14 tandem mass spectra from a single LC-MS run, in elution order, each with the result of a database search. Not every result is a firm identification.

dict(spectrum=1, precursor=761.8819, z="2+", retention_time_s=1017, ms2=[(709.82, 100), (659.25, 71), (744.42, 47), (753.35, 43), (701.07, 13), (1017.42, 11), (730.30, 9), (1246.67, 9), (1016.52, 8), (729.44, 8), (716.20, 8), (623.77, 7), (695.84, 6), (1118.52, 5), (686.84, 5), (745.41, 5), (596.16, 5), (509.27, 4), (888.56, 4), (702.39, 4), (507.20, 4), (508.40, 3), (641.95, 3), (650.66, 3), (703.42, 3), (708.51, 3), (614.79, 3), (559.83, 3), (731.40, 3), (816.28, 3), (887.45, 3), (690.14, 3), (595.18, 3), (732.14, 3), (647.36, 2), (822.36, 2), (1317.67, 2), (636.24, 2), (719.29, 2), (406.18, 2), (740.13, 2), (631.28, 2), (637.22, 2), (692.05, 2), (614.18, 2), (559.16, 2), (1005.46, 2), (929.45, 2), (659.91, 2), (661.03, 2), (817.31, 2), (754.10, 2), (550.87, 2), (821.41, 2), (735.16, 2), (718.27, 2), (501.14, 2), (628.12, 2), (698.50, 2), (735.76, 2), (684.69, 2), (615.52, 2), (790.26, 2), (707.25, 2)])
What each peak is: precursor-H2O++ (753.35) | b8+ (1016.52) | b5+ (702.39) | y5+ (507.20) | b6+ (816.28) | b7+ (887.45) | y6+ (636.24) | y4+ (406.18) | b4+ (631.28) | b6+ 13C (817.31)
Peptide: [TMT6plex]-VNSTANAETQATS
Conf.: fairly high
Lower-ranked matches: none
Theoretical neutral mass: 1521.7474 Da | Mass error: +1.2 ppm | Intensity explained: 15% | Backbone bonds with an ion: 6 of 12 | Source protein: Retinoblastoma-associated protein (RB1, P06400) | Protein's organism: Homo sapiens

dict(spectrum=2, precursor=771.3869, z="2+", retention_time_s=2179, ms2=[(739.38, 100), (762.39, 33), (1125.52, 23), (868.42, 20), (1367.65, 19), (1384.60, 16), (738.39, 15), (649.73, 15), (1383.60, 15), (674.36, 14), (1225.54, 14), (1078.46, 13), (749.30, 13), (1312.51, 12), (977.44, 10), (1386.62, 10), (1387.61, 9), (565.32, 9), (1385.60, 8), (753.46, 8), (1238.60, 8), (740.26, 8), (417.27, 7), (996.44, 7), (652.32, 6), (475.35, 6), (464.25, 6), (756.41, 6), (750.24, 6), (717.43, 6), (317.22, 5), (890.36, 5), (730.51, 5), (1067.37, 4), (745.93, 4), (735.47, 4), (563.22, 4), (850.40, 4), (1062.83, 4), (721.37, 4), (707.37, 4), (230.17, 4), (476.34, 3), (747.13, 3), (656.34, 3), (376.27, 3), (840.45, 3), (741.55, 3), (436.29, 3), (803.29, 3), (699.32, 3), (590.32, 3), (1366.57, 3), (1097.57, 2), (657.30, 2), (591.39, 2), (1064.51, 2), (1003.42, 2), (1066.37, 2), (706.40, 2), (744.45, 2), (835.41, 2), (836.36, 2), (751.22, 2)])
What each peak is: b5+ (739.38) | precursor-H2O++ (762.39) | b8+ (1125.52) | b6+ (868.42) | b10+ (1367.65) | y5+ (674.36) | y10+ (1225.54) | y9+ (1078.46) | y8+ (977.44) | b3+ (565.32) | b9+ (1238.60) | b5+ 13C (740.26) | y3+ (417.27) | b7+ (996.44) | b4+ (652.32) | b2+ (464.25) | b1+ (317.22) | y7+ (890.36) | b6-H2O+ (850.40) | b5-H2O+ (721.37) | y5-H2O+ (656.34) | a6+ (840.45) | a2+ (436.29) | y6+ (803.29) | a8+ (1097.57)
Peptide: [TMT6plex]-SFTSSEQELER
Conf.: high
Lower-ranked matches: none
Theoretical neutral mass: 1540.7572 Da | Mass error: +1.3 ppm | Intensity explained: 60% | Backbone bonds with an ion: 10 of 10 | Source protein: Kinectin (KTN1, Q86UP2) | Protein's organism: Homo sapiens

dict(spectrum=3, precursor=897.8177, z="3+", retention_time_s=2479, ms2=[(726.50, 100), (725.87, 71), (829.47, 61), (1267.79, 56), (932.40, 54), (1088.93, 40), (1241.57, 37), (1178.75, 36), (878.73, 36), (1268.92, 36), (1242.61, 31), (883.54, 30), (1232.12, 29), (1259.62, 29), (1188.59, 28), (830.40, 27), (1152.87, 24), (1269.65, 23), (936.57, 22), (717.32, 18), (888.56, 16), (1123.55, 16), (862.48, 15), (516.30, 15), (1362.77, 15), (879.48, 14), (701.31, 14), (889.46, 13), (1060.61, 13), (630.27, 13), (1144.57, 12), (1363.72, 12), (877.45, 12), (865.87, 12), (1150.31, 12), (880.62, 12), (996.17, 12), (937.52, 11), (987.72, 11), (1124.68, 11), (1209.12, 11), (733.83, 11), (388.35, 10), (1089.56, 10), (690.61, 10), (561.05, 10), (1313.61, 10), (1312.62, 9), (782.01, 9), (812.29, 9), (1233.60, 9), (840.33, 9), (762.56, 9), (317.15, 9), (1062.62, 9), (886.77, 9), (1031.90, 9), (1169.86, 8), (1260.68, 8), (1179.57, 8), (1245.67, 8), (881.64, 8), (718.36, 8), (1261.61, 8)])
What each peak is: y14++ (725.87) | b7+ (829.47) | y18++ (932.40) | y22++ (1088.93) | b11+ (1241.57) | b11+ 13C (1242.61) | y17++ (883.54) | b24++ (1259.62) | y24++ (1188.59) | b7+ 13C (830.40) | y23++ (1152.87) | y10-NH3+ (1123.55) | b3+ (516.30) | b6+ (701.31) | b5+ (630.27) | y19++ (996.17) | y10-NH3+ 13C (1124.68) | b23++ (1209.12) | b2+ (388.35) | y13++ (690.61) | b12+ 13C (1313.61) | b12+ (1312.62) | y16++ (840.33) | b1+ (317.15) | y20++ (1031.90)
Peptide: [TMT6plex]-SAQGGAQPSVEAPAAPRPTATQLTR
Conf.: high
Lower-ranked matches: none
Theoretical neutral mass: 2690.4303 Da | Mass error: +0.4 ppm | Intensity explained: 47% | Backbone bonds with an ion: 12 of 24 | Source protein: Mitochondrial glutamate carrier 1 (SLC25A22, Q9H936) | Protein's organism: Homo sapiens

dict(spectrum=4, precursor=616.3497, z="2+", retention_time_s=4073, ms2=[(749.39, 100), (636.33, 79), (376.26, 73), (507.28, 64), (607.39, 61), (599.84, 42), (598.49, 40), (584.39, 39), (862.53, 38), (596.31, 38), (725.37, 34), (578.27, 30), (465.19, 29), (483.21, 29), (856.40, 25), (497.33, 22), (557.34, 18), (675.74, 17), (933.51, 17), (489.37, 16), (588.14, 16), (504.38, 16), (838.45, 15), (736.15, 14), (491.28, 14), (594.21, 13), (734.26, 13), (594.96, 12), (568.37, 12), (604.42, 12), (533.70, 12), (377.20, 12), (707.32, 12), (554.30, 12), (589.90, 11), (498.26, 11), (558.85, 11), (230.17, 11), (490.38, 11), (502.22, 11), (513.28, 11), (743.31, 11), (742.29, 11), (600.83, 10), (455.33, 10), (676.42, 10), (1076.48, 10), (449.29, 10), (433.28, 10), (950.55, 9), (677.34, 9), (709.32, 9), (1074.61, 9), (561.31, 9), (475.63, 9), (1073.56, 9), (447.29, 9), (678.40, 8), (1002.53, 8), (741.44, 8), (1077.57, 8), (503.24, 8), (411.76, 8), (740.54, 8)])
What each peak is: y4+ (749.39) | y3+ (636.33) | y1+ (376.26) | y2+ (507.28) | precursor-H2O++ (607.39) | y5+ (862.53) | b7+ (596.31) | b8+ (725.37) | b7-H2O+ (578.27) | b6-H2O+ (465.19) | b6+ (483.21) | b9+ (856.40) | y6+ (933.51) | y2-H2O+ (489.37) | b9-H2O+ (838.45) | a7+ (568.37) | y1+ 13C (377.20) | b8-H2O+ (707.32) | y7-H2O+ (1002.53) | y8+ (1077.57)
Peptide: GPGSAILEMK[TMT6plex]
Conf.: high
Lower-ranked matches: none
Theoretical neutral mass: 1230.6845 Da | Mass error: +0.3 ppm | Intensity explained: 55% | Backbone bonds with an ion: 7 of 9 | Source protein: Vacuolar protein sorting-associated protein 41 homolog (VPS41, P49754) | Protein's organism: Homo sapiens

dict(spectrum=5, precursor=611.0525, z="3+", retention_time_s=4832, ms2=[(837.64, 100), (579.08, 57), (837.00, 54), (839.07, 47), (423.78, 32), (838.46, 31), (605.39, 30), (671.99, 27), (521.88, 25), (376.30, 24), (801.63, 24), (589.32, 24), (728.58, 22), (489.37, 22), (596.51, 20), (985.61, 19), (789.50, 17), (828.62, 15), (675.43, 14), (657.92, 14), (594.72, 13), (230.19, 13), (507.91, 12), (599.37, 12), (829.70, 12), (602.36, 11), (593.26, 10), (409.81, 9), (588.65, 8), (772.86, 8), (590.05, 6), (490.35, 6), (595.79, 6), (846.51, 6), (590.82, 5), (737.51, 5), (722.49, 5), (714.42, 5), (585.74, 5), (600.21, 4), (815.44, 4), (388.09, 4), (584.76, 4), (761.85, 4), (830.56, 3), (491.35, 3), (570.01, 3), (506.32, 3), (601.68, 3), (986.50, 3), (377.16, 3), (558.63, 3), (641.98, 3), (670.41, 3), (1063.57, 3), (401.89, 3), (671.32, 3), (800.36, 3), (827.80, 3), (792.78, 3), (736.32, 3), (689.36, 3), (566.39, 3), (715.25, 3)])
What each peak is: b7++ (579.08) | b4++ (423.78) | precursor-H2O+++ (605.39) | y7++ or b8++ (671.99) | b6++ (521.88) | y1+ (376.30) | b9++ (728.58) | y2+ (489.37) | y6+ (985.61) | y4+ (789.50) | b4-H2O+ (828.62) | y3+ (675.43) | y2+ 13C (490.35) | b4+ (846.51) | y8++ (722.49) | y6+ 13C (986.50) | y1+ 13C (377.16)
Peptide: [TMT6plex]-GTTK[TMT6plex]PVNWLK[TMT6plex]
Conf.: high
Lower-ranked matches: none
Theoretical neutral mass: 1830.1336 Da | Mass error: +1.1 ppm | Intensity explained: 38% | Backbone bonds with an ion: 6 of 9 | Source protein: Cell cycle control protein 50A (TMEM30A, Q9NV96) | Protein's organism: Homo sapiens

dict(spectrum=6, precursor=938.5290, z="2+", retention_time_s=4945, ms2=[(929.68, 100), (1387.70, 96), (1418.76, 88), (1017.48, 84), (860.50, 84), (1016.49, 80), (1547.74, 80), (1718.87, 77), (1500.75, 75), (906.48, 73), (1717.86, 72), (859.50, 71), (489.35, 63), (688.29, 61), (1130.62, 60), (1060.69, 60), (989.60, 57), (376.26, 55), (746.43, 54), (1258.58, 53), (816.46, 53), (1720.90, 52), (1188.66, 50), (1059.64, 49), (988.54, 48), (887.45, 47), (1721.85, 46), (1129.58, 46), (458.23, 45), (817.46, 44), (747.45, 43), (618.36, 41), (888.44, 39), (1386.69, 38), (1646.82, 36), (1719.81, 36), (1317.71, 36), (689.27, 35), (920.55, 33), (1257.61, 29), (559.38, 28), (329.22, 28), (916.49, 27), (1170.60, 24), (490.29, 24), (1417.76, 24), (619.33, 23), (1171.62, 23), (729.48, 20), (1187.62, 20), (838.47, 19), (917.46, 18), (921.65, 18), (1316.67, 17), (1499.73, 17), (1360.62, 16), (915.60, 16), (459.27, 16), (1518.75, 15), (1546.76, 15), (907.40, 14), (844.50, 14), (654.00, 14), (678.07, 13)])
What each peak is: b7+ (1016.49) | y5+ (859.50) | y2+ (489.35) | b4+ (688.29) | y1+ (376.26) | y4+ (746.43) | b5+ (816.46) | y7+ (1059.64) | y6+ (988.54) | b6+ (887.45) | b8+ (1129.58) | b2+ (458.23) | y3+ (618.36) | b10+ (1386.69) | b4+ 13C (689.27) | b9+ (1257.61) | b3+ (559.38) | b1+ (329.22) | y8-NH3+ (1170.60) | y2+ 13C (490.29) | y10+ (1417.76) | y8-NH3+ 13C (1171.62) | y4-NH3+ (729.48) | y8+ (1187.62) | y9+ (1316.67) | b11+ (1499.73) | b2+ 13C (459.27) | y11+ (1546.76)
Peptide: [TMT6plex]-VETEQAEIQELK[TMT6plex] isolated at M+1
Conf.: high
Lower-ranked matches: none
Theoretical neutral mass: 1874.0403 Da | Intensity explained: 39% | Backbone bonds with an ion: 11 of 11 | Source protein: Centromere protein F (CENPF, P49454) | Protein's organism: Homo sapiens

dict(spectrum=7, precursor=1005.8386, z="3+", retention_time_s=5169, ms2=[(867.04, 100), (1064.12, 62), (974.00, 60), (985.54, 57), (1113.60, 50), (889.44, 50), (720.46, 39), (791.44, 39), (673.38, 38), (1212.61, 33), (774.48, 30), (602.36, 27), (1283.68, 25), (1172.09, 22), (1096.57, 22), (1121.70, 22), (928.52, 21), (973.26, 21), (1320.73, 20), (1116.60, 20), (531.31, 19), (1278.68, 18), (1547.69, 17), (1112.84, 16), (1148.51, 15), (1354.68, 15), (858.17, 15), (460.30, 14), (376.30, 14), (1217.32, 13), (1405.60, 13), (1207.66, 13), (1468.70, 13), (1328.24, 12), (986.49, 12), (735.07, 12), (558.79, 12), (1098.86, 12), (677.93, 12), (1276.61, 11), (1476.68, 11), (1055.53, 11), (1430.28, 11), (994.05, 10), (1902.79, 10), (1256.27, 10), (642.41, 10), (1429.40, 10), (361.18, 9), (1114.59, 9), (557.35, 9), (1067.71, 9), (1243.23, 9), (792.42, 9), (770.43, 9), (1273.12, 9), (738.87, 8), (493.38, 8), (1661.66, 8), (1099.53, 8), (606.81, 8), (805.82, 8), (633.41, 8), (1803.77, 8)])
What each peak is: b15++ (867.04) | y18++ (1064.12) | y7+ (985.54) | y8+ (1113.60) | b7+ (889.44) | y4+ (720.46) | y5+ (791.44) | b5+ (673.38) | y9+ (1212.61) | b6+ or b13++ (774.48) | b4+ (602.36) | y10+ (1283.68) | y20++ (1172.09) | y8-NH3+ (1096.57) | y19++ (1121.70) | y6+ (928.52) | b24++ (1320.73) | b9+ (1116.60) | b3+ (531.31) | y23++ (1278.68) | b13+ (1547.69) | b21++ (1148.51) | y11+ (1354.68) | b2+ (460.30) | y1+ (376.30) | b11+ (1405.60) | y21++ (1207.66) | y12+ (1468.70) | y24++ (1328.24) | y12++ (735.07) | b9++ (558.79) | y11++ (677.93) | b10+ (1276.61) | b12+ (1476.68) | b17+ (1902.79) | b23++ (1256.27) | y10++ (642.41) | b1+ (361.18) | y8+ 13C (1114.59) | y8++ (557.35) | y22++ (1243.23) | y5+ 13C (792.42) | y13++ (770.43) | b12++ (738.87) | y7++ (493.38) | b14+ (1661.66) | b9-NH3+ (1099.53) | y9++ (606.81) | y14++ or y21+++ (805.82) | y3+ (633.41) | b16+ (1803.77)
Peptide: [TMT6plex]-MVAAATN[Deamidated]NLC[Carbamidomethyl]EAANAAVQGHASQEK[TMT6plex]
Conf.: fairly high
Lower-ranked matches: none
Theoretical neutral mass: 3014.4955 Da | Mass error: -0.5 ppm | Intensity explained: 83% | Backbone bonds with an ion: 23 of 24 | Source protein: Talin-1 (TLN1, Q9Y490) | Protein's organism: Homo sapiens

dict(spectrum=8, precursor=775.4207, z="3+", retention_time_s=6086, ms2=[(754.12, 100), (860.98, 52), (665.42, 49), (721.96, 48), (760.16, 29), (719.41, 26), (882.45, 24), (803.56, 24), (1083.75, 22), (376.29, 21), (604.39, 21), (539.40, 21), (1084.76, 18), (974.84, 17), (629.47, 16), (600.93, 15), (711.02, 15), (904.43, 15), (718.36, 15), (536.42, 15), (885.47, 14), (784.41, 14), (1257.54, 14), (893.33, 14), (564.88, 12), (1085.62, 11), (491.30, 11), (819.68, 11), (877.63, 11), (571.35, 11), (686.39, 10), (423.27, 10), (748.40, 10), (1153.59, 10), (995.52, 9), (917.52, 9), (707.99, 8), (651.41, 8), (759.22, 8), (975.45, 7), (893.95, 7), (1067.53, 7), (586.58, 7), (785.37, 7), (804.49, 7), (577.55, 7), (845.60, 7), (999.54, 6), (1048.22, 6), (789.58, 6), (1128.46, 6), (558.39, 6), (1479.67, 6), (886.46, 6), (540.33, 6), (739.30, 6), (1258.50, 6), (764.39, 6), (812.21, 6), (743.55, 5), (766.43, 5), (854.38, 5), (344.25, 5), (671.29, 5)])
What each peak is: b10++ (860.98) | b7++ (665.42) | b8++ (721.96) | y4+ (719.41) | y5+ (882.45) | b9++ (803.56) | y1+ (376.29) | y3+ (604.39) | b6++ (600.93) | b5++ (536.42) | y2+ (491.30) | b3++ (423.27) | y6+ (995.52) | b11++ (917.52) | b3+ (845.60) | y10+ (1479.67)
Peptide: [TMT6plex]-EK[TMT6plex]EPEEELYDLS[Formyl]K[TMT6plex]
Conf.: fairly high
Lower-ranked matches: none
Theoretical neutral mass: 2323.2404 Da | Mass error: -0.0 ppm | Intensity explained: 38% | Backbone bonds with an ion: 9 of 12 | Source protein: Fermitin family homolog 3 (FERMT3, Q86UX7) | Protein's organism: Homo sapiens

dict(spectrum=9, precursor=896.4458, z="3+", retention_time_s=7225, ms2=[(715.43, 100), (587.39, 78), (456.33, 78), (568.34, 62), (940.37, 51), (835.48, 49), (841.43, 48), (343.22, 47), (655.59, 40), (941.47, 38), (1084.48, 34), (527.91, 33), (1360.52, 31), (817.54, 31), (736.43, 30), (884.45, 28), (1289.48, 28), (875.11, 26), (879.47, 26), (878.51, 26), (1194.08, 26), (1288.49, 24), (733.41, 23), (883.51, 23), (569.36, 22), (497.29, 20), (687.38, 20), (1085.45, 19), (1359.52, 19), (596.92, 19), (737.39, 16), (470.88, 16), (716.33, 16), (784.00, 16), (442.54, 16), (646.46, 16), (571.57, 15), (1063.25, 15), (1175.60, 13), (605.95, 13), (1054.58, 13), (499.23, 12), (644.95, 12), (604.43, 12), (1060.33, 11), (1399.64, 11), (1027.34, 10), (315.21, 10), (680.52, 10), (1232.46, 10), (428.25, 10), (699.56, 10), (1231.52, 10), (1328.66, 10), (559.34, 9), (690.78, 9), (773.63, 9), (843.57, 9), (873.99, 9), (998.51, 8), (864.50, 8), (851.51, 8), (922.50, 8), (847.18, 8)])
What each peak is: b15-H2O++ (715.43) | b11++ (568.34) | y9++ (527.91) | b14+ (1360.52) | b17++ (817.54) | y7+ or b8+ (884.45) | b13+ (1289.48) | y9+ (1054.58) | b3+ (499.23) | b12+ (1232.46) | b18++ (873.99)
Peptide: [TMT6plex]-GDPGDVGGPGPPGASGEP[Oxidation]GAP[Oxidation]GPP[Oxidation]GK[TMT6plex]
Conf.: very low
Lower-ranked matches: [TMT6plex]-GDP[Oxidation]GDVGGPGPPGASGEPGAP[Oxidation]GPP[Oxidation]GK[TMT6plex] [very low]; [TMT6plex]-GDPGDVGGPGPPGASGEP[Oxidation]GAPGP[Oxidation]P[Oxidation]GK[TMT6plex] [very low]; [TMT6plex]-GDP[Oxidation]GDVGGPGPPGASGEPGAPGP[Oxidation]P[Oxidation]GK[TMT6plex] [very low]

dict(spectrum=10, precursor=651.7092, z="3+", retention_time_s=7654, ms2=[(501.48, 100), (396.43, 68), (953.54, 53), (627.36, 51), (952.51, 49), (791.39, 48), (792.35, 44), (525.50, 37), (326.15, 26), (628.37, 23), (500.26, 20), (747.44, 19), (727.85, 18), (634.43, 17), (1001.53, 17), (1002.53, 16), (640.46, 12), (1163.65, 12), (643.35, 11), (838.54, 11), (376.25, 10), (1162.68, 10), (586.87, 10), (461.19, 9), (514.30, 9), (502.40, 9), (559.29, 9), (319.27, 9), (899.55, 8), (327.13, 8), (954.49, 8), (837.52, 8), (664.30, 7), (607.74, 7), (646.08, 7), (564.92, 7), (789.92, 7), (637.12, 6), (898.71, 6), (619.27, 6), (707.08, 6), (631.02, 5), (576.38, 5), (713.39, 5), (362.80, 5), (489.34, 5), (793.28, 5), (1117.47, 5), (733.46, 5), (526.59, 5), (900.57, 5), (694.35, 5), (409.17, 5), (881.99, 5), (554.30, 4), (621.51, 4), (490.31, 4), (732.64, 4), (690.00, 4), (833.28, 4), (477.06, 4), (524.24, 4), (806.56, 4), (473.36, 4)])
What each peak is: y9++ (501.48) | y7++ (396.43) | b4+ (627.36) | b7+ (952.51) | y7+ (791.39) | b8++ (525.50) | b4+ 13C (628.37) | y4+ (500.26) | b12++ (727.85) | y9+ (1001.53) | b9+ (1162.68) | b3+ (514.30) | y10++ (559.29) | y5++ (319.27) | b6+ (837.52) | y5-H2O+ (619.27) | y6+ (694.35)
Peptide: [TMT6plex]-AVNIPLDPLPGHPLRD
Conf.: high
Lower-ranked matches: none
Theoretical neutral mass: 1952.1046 Da | Mass error: +0.6 ppm | Intensity explained: 52% | Backbone bonds with an ion: 9 of 15 | Source protein: Zinc finger CCCH domain-containing protein 4 (ZC3H4, Q9UPT8) | Protein's organism: Homo sapiens

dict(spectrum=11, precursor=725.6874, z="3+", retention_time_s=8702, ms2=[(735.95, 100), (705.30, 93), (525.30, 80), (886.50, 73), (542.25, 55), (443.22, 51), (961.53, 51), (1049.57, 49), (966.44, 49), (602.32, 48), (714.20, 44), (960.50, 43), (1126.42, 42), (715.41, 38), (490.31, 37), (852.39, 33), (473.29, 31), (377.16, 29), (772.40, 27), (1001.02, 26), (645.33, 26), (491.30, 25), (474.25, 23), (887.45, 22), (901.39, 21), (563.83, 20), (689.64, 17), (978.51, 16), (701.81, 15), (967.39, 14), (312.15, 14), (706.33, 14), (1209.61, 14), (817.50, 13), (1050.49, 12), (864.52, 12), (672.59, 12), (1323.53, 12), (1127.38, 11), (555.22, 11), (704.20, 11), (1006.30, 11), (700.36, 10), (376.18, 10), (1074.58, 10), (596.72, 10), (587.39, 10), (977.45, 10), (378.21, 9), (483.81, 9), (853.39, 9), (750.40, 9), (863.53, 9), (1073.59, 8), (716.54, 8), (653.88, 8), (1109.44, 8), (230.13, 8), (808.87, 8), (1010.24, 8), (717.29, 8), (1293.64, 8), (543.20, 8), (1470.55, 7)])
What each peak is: b10++ (735.95) | y5+ (705.30) | b7++ (525.30) | b6+ (886.50) | y4+ (542.25) | y3+ (443.22) | b7+ (1049.57) | y7+ (966.44) | b3+ (602.32) | y8+ (1126.42) | y6+ (852.39) | b5+ (772.40) | b14++ (1001.02) | y9++ (645.33) | b6+ 13C (887.45) | y8++ (563.83) | y7+ 13C (967.39) | y2+ (312.15) | y5+ 13C (706.33) | b8+ (1209.61) | b11++ (817.50) | b7+ 13C (1050.49) | b9+ (1323.53) | y8+ 13C (1127.38) | y8+++ (376.18) | y7++ (483.81) | y6+ 13C (853.39) | y8-NH3+ (1109.44) | y4+ 13C (543.20) | b10+ (1470.55)
Peptide: [TMT6plex]-PFQLGNYC[Carbamidomethyl]NFYVMHR
Conf.: high
Lower-ranked matches: none
Theoretical neutral mass: 2174.0393 Da | Mass error: +0.5 ppm | Intensity explained: 62% | Backbone bonds with an ion: 11 of 14 | Source protein: Cell division cycle and apoptosis regulator protein 1 (CCAR1, Q8IX12) | Protein's organism: Homo sapiens

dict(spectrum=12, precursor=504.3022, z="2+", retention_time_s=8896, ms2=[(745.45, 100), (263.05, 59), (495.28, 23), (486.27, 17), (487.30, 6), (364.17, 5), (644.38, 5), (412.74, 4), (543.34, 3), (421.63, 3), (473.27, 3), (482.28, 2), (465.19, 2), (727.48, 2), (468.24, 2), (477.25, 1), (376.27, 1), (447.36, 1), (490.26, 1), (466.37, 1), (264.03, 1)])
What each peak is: b5+ (745.45) | y2+ (263.05) | precursor-H2O++ (495.28) | y3+ (364.17) | b4+ (644.38) | b3+ (543.34) | y4+ (465.19) | b5-H2O+ (727.48)
Peptide: [TMT6plex]-LTVTTPF
Conf.: fairly high
Lower-ranked matches: none
Theoretical neutral mass: 1006.5902 Da | Mass error: -0.3 ppm | Intensity explained: 82% | Backbone bonds with an ion: 3 of 6 | Source protein: Transcriptional activator Myb (MYB, P10242) | Protein's organism: Homo sapiens

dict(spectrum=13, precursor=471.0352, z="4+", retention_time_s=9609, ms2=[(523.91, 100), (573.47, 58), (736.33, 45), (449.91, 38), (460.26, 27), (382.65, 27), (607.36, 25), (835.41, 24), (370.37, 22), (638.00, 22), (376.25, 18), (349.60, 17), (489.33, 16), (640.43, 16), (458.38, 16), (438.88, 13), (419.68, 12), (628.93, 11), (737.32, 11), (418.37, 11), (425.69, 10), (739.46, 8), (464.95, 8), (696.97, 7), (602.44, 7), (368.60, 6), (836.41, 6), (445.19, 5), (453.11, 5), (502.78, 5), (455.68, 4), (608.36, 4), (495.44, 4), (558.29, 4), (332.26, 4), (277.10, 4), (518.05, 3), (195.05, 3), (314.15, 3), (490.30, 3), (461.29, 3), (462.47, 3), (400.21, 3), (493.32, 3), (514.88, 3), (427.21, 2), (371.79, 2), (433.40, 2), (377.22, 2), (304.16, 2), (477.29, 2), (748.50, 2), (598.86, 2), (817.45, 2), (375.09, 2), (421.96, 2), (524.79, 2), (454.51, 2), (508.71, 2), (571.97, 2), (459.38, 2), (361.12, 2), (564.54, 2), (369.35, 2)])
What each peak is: y7++ (523.91) | y8++ (573.47) | b4+ (736.33) | b2+ (460.26) | y8+++ (382.65) | b3+ (607.36) | b5+ (835.41) | y4++ (370.37) | y9++ (638.00) | y1+ (376.25) | y7+++ (349.60) | y2+ (489.33) | b9++ (640.43) | y5++ (438.88) | y9-H2O++ (628.93) | b4+ 13C (737.32) | b5++ (418.37) | y9+++ (425.69) | y4+ (739.46) | b10++ (696.97) | y3+ (602.44) | b5+ 13C (836.41) | b3+ 13C (608.36) | y2+ 13C (490.30) | b2+ 13C (461.29) | y1+ 13C (377.22)
Peptide: [TMT6plex]-MVFEVLGHHLLK[TMT6plex]
Conf.: high
Lower-ranked matches: none
Theoretical neutral mass: 1880.1112 Da | Mass error: +0.3 ppm | Intensity explained: 75% | Backbone bonds with an ion: 9 of 11

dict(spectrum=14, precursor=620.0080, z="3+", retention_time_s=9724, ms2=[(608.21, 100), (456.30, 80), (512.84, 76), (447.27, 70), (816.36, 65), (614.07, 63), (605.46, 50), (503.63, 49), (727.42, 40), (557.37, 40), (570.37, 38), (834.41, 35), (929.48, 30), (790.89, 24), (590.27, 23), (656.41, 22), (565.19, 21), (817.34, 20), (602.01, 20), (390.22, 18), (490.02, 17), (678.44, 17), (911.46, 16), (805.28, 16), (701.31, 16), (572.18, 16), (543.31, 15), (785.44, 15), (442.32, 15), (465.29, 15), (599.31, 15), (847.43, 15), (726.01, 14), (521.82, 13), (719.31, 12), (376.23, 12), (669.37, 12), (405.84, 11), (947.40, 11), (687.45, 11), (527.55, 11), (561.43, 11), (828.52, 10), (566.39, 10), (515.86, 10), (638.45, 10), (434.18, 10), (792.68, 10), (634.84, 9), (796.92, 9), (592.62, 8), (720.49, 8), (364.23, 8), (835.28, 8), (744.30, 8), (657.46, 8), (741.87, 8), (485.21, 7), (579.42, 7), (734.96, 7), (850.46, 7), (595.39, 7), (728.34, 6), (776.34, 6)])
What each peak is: none
Peptide: unidentified

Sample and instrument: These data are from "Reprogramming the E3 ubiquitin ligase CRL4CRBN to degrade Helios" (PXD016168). Species sampled: Homo sapiens. Experimental condition: run type: fraction series; strain: Jurkat; material: cells; health: T-cell acute lymphoblastic leukemia cell line; time: 4 hours; tmt channels: vehicle (DMSO) x3, ALV1 1 µM, ALV2 1 µM; fraction: 6. Protease for the digest: trypsin. Instrument used: Orbitrap Fusion Lumos. Fragmentation used: CID. Fragment tolerance: 0.5 m/z.